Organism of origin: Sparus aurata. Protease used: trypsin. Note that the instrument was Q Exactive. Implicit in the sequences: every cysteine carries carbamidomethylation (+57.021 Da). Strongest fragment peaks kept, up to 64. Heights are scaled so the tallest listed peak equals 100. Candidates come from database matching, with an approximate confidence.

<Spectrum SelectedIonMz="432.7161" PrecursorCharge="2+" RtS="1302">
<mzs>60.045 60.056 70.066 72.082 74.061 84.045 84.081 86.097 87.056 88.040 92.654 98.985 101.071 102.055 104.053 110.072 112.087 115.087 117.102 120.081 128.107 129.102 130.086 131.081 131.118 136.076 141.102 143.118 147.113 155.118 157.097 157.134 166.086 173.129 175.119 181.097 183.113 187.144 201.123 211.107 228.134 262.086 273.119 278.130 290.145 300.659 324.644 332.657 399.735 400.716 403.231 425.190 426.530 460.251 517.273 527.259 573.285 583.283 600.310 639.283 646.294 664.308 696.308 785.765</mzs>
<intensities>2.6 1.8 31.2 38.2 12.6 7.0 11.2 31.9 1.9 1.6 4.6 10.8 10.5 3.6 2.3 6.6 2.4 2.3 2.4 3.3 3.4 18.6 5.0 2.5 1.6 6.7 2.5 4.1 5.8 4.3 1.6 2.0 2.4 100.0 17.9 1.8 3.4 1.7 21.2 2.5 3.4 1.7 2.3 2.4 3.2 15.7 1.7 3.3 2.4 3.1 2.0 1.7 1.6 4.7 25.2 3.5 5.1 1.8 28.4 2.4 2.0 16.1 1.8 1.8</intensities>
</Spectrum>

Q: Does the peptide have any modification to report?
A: Yes, this peptide carries oxidation on M3.

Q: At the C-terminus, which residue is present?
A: Residue: arginine (R).

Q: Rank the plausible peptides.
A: TVM[Oxidation]GGLDR
Confidence: 0.99

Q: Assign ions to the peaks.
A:
- y1, 175.119
- y2, 290.145
- y3, 403.231
- y4, 460.251
- y5, 517.273
- y6, 664.308
- y6²⁺, 332.657
- b2, 201.123
- y2-NH3, 273.119
- y6-CH4SO, 600.310
- y6-H2O, 646.294
- y6-CH4SO²⁺, 300.659
- b2-H2O, 183.113
- a1, 74.061
- a2, 173.129
- prec-CH4SO²⁺, 400.716
- GGL internal, 228.134
- M[Oxidation]GG internal, 262.086
- Imm-V, 72.082
- Imm-L/I, 86.097
- Imm-D, 88.040
- Imm-M, 104.053
- Imm-R-NH3, 112.087

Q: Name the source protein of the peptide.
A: Ba1 globin, like (HBE1, A0A671UR14), residues 91 to 98; the same sequence is also encoded elsewhere (other genes: 1).

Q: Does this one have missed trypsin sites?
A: Count: 0.